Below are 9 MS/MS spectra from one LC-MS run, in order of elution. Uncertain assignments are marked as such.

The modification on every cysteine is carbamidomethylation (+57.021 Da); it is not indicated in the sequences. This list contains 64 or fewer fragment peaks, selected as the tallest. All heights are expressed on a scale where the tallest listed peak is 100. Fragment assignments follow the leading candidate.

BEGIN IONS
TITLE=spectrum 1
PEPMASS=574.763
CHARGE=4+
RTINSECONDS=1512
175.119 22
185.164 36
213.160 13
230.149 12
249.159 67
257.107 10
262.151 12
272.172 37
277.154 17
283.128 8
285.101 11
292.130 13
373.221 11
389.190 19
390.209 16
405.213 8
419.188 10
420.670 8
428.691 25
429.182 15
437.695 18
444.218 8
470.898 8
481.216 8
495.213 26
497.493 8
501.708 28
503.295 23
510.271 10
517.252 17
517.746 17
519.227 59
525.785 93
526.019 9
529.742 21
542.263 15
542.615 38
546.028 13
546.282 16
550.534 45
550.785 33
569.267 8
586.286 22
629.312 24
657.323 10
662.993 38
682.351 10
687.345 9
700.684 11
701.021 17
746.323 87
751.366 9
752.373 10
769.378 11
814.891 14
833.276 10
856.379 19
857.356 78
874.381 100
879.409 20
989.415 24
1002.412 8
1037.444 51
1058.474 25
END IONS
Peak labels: none made
Sequences that fit: none found
Measured neutral mass: 2295.023 Da

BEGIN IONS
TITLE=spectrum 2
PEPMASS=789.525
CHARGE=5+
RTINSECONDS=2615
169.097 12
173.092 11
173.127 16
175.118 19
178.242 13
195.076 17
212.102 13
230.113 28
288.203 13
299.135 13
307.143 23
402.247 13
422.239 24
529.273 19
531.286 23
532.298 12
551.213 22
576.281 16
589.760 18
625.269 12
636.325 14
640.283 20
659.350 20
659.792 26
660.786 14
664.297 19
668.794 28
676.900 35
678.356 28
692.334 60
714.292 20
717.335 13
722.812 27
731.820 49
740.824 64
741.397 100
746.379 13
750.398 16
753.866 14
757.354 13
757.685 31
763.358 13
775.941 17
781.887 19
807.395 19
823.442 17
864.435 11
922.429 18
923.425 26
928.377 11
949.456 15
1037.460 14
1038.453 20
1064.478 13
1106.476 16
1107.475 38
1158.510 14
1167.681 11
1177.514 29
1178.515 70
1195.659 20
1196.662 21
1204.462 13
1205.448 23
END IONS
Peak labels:
  307.143 y2
  551.213 y4
  664.297 y5
  763.358 y6
  949.456 y8
  1064.478 y9
  230.113 b2
  928.377 b15^2
  212.102 b2-18
  299.135 b3-18
Sequences that fit:
1. TQSIYDDKNHRES(ph)NSNQCVY(ph)AAHN(deam)SVVIDECK isolated at M+1 (speculative, 30%)
2. TQS(ph)IYDDKNHRESNSNQCVY(ph)AAHNSVVIDECK isolated at M+2 (speculative, 10%)
3. TQSIY(ph)DDKNHRESNSNQCVY(ph)AAHNSVVIDECK isolated at M+2 (speculative, 10%)
4. TQSIYDDKNHRES(ph)NSN(deam)QCVY(ph)AAHNSVVIDECK isolated at M+1 (speculative, 5%)
Measured neutral mass: 3942.589 Da (M+1 peak)

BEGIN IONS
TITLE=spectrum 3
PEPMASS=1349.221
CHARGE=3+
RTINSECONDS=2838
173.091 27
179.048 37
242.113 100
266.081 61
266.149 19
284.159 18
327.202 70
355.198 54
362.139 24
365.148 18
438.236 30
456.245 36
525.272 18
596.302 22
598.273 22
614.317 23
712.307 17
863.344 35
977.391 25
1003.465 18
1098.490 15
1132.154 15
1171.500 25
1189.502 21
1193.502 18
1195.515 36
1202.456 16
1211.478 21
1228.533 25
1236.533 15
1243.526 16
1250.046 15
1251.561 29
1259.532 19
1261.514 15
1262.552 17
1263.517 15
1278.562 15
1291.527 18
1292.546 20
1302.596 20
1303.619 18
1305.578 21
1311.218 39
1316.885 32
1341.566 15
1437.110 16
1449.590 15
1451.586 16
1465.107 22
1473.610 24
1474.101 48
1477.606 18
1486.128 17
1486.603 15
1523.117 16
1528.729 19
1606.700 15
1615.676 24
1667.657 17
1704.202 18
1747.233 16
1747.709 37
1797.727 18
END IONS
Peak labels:
  179.048 y1
  266.081 y2
  365.148 y3
  863.344 y7
  977.391 y8
  1261.514 y11
  1449.590 y13
  1291.527 y36^3
  173.091 b2
  1243.526 y11-18
  242.113 b3-98
  355.198 b4-98
  456.245 b5-98
  614.317 b7-98
  362.139 int. TME
Sequences that fit:
1. TAS(ph)LTSASSVDGSRPQPCAHSDSSEGMGQVNHTMEVSC isolated at M+1 (tentative, 40%)
2. T(ph)ASLTSASSVDGSRPQPCAHSDSSEGMGQVNHTMEVSC isolated at M+1 (speculative, 10%)
3. TASLTSASSVDGS(ph)RPQ(deam)PCAHSDSSEGMGQVNHTMEVSC (speculative, 5%)
4. TASLTSASSVDGSRPQPCAHS(ph)DSSEGMGQVNHTMEVSC isolated at M+1 (speculative, 5%)
Measured neutral mass: 4044.641 Da (M+1 peak)

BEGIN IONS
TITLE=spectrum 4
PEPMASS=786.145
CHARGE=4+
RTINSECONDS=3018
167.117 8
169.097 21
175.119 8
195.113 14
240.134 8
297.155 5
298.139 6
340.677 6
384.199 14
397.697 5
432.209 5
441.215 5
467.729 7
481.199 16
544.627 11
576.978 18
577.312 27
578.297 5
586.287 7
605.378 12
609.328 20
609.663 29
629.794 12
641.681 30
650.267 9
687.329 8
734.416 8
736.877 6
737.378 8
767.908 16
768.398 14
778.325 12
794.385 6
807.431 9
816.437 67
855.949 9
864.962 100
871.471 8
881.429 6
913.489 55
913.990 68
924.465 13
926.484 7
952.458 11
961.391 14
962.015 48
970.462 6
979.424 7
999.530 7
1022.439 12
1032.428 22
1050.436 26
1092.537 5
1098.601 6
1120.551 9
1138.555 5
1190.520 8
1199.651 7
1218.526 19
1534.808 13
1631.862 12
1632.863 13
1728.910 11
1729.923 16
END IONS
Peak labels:
  175.119 y1
  605.378 y5
  734.416 y6
  871.471 y7
  999.530 y8
  1098.601 y9
  1199.651 y10
  1534.808 y13
  767.908 y13^2
  1631.862 y14
  816.437 y14^2
  544.627 y14^3
  1728.910 y15
  864.962 y15^2
  576.978 y15^3
  913.489 y16^2
  609.328 y16^3
  962.015 y17^2
  641.681 y17^3
  650.267 b6
  778.325 b7
  1050.436 b11
  1218.526 b13
  807.431 y14-18^2
  855.949 y15-18^2
  384.199 b4-98
  340.677 b7-98^2
  794.385 b9-98
  397.697 b9-98^2
  881.429 b10-98
  961.391 b10-18
  441.215 b10-98^2
  481.199 b10-18^2
  952.458 b11-98
  1032.428 b11-18
  1120.551 b13-98
  1022.439 a11
  167.117 int. PP-28
  169.097 int. AP
  195.113 int. PP
  240.134 int. APA
  297.155 int. PAQ
  577.312 y15^3 13C
  609.663 y16^3 13C
  913.990 y16^2 13C
  1632.863 y14 13C
  1729.923 y15 13C
Sequences that fit:
1. SRS(ph)APAQGGSAPAPPPPPTHTVQHEGFLLR isolated at M+1 (tentative, 50%)
2. S(ph)RSAPAQGGSAPAPPPPPTHTVQHEGFLLR isolated at M+1 (tentative, 50%)
These differ only in where the modification sits.
Protein: Spectrin beta chain (Sptbn4, Q8VIE5) | Residues: 2395-2424 | Measured neutral mass: 3140.551 Da (M+1 peak)

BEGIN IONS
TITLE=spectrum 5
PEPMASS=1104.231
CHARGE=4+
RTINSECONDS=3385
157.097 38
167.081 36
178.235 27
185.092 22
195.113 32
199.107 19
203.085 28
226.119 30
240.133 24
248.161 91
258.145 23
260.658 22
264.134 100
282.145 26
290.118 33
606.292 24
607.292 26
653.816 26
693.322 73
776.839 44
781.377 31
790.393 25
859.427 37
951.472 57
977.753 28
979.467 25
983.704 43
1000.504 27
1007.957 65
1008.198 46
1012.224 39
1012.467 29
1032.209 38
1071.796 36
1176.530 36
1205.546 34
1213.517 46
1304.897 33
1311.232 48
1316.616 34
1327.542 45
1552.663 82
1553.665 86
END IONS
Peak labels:
  248.161 y2
  606.292 y5
  693.322 y6
  1327.542 y11
  1552.663 y13
  776.839 y13^2
  203.085 b2
  290.118 b3
  264.134 int. SPP-18
  282.145 int. SPP
  607.292 y5 13C
  1553.665 y13 13C
Sequences that fit:
1. MASPPPSGPPSAAHTPFHQS(ph)PVEEKSEPQDFQEDSWGDTK isolated at M+1 (speculative, 30%)
2. MASPPPSGPPSAAHT(ph)PFHQSPVEEKSEPQDFQEDSWGDTK isolated at M+1 (speculative, 15%)
3. MASPPPS(ph)GPPSAAHTPFHQSPVEEKSEPQDFQEDSWGDTK isolated at M+1 (speculative, 5%)
4. MASPPPSGPPS(ph)AAHTPFHQSPVEEKSEPQDFQEDSWGDTK isolated at M+1 (speculative, 5%)
These differ only in where the modification sits.
Measured neutral mass: 4412.895 Da (M+1 peak)

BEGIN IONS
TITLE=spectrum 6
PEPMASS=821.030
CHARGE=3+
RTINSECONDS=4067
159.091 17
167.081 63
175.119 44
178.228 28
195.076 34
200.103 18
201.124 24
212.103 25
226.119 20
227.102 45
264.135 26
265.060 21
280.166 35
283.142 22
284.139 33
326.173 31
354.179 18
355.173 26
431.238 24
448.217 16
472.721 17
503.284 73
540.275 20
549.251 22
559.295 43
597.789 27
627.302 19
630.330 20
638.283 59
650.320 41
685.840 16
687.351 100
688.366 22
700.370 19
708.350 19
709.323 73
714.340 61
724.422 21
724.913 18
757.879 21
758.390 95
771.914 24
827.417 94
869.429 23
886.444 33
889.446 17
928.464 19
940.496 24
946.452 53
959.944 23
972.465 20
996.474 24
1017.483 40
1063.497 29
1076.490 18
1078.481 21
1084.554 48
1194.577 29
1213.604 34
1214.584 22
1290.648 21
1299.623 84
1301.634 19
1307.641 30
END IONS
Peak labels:
  175.119 y1
  431.238 y5
  559.295 y7
  630.330 y8
  687.351 y9
  758.390 y10
  889.446 y11
  946.452 y12
  1017.483 y13
  1299.623 y17
  650.320 y17^2
  685.840 y18^2
  638.283 b7-98
  709.323 b8-98
  1063.497 b11-98
  200.103 int. GAA
  212.103 int. PGG
  226.119 int. APG
  283.142 int. APGG
  326.173 int. PEV
  354.179 int. PGGAA
  159.091 imm(W)
Sequences that fit:
1. GAS(ph)DPEVAPWAPGGAAGMAGAGAGAGAR isolated at M+1 (good, 90%)
Protein: Mitochondrial carrier homolog 1 (Mtch1, Q791T5) | Residues: 2-29 | Measured neutral mass: 2460.068 Da (M+1 peak)

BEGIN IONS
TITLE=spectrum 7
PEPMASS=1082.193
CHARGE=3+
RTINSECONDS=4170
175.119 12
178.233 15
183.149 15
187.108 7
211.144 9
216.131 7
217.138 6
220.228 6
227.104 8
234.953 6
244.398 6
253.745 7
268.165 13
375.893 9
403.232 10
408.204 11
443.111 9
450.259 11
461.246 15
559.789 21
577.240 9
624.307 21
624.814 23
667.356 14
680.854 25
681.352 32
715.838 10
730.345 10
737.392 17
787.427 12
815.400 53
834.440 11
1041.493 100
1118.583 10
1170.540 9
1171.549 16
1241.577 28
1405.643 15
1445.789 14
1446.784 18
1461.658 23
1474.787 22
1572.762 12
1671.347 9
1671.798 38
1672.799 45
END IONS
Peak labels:
  175.119 y1
  1118.583 y7
  559.789 y7^2
  624.307 y8^2
  680.854 y9^2
  1572.762 y23^2
  187.108 b2
  1241.577 b10
  624.814 y8^2 13C
  681.352 y9^2 13C
Sequences that fit:
1. VSSTHY(ph)YLLPERPPYLERY(ph)QRFLR isolated at M+1 (speculative, 15%)
2. VSS(ph)THYYLLPERPPYLERY(ph)QRFLR isolated at M+1 (speculative, 15%)
3. VSSTHYY(ph)LLPERPPYLERY(ph)QRFLR isolated at M+1 (speculative, 15%)
4. VSST(ph)HYYLLPERPPYLERY(ph)QRFLR isolated at M+1 (speculative, 10%)
These differ only in where the modification sits.
Measured neutral mass: 3243.557 Da (M+1 peak)

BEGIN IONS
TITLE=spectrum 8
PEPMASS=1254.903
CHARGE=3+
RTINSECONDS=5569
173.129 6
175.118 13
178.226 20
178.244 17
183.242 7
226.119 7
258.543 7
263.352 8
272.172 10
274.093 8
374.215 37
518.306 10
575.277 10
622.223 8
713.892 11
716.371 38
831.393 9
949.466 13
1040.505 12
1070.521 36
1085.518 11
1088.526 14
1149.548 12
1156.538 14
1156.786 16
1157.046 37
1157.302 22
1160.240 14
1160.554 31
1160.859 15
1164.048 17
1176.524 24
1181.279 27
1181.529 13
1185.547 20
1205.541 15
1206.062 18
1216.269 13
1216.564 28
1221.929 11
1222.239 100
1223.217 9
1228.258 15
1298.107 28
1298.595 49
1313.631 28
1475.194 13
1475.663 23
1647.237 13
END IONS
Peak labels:
  175.118 y1
  374.215 y4
  716.371 y8
  831.393 y9
  1313.631 b12
  949.466 b18^2
  1298.107 b25^2
  1070.521 y12-98
  1185.547 y13-98
  1176.524 y25-98^2
  1475.194 b29-98^2
  1222.239 precursor-98^3
Sequences that fit:
1. ADLMDRLQAALDNEAGGRPAMEPGN(deam)GS(ph)LDLGGDAAGR (tentative, 60%)
Measured neutral mass: 3761.687 Da

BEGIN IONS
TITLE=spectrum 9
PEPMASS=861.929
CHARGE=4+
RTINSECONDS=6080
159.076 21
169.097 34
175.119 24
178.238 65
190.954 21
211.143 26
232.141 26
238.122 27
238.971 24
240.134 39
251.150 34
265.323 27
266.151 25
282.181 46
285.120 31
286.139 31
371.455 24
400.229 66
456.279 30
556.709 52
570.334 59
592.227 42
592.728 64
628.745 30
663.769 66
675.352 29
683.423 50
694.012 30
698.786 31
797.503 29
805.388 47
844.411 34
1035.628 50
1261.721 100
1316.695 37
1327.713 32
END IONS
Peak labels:
  175.119 y1
  400.229 y4
  570.334 y6
  683.423 y7
  1035.628 y11
  1261.721 y13
  1327.713 y31-18^2
  285.120 b3-98
  240.134 int. PAA
  282.181 int. PLA
Sequences that fit:
1. TNS(ph)ICDGAAAAAAAAAAASGFPLAPEPAALLAVPGAR isolated at M+2 (tentative, 40%)
2. T(ph)NSICDGAAAAAAAAAAASGFPLAPEPAALLAVPGAR isolated at M+2 (speculative, 15%)
These differ only in where the modification sits.
Measured neutral mass: 3443.687 Da (M+2 peak)

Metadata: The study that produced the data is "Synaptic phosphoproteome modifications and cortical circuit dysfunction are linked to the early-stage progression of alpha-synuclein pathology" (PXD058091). Sampled organism(s): Mus musculus. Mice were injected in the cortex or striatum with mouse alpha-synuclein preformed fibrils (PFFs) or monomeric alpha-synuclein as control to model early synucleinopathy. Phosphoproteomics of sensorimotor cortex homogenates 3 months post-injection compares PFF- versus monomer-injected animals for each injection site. The sample: strain: C57; material: sensorimotor cortex homogenate; treatment: alpha-synuclein preformed fibrils; time: 3 months post-injection; extract: phosphopeptide enrichment (PolyMAC). Proteins were subjected to digestion with trypsin. Instrument: Orbitrap Fusion Lumos (fragmentation by HCD).